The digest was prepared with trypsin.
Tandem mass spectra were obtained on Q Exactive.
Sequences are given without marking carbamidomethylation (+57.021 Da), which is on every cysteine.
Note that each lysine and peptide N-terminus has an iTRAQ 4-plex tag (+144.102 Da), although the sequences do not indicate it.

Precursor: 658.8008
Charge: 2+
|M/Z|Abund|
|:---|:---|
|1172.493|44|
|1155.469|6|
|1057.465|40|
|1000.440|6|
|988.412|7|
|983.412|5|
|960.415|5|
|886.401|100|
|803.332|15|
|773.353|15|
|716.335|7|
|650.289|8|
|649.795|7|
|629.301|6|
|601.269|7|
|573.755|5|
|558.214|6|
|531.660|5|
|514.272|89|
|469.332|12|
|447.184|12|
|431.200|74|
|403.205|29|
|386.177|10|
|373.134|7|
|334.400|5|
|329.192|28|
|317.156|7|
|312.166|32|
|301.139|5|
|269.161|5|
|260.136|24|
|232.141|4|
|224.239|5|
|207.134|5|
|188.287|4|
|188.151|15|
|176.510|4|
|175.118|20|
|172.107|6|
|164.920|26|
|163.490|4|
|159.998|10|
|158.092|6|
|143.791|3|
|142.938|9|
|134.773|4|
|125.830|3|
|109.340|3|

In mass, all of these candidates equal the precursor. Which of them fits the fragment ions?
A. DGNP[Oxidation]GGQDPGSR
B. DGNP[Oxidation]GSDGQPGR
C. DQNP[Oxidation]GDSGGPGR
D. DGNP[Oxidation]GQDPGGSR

Choose B, DGNP[Oxidation]GSDGQPGR. Matched b and y ions stand at 10 for A, 16 for B, 6 for C and 10 for D.

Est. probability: 90%
Assignments: 158.09 y1-NH3; 175.12 y1; 232.14 y2; 260.14 b1; 312.17 y3-NH3; 317.16 b2; 329.19 y3; 373.13 internal P[Oxidation]GSD; 403.21 a3; 431.20 b3; 514.27 y5; 558.21 internal P[Oxidation]GSDGQ; 601.27 b5; 629.30 y6; 649.80 precursor-H2O 2+; 650.29 precursor-NH3 2+; 716.34 y7; 773.35 y8; 803.33 b7; 886.40 y9; 960.42 a9; 983.41 y10-NH3; 988.41 b9; 1000.44 y10; 1057.47 y11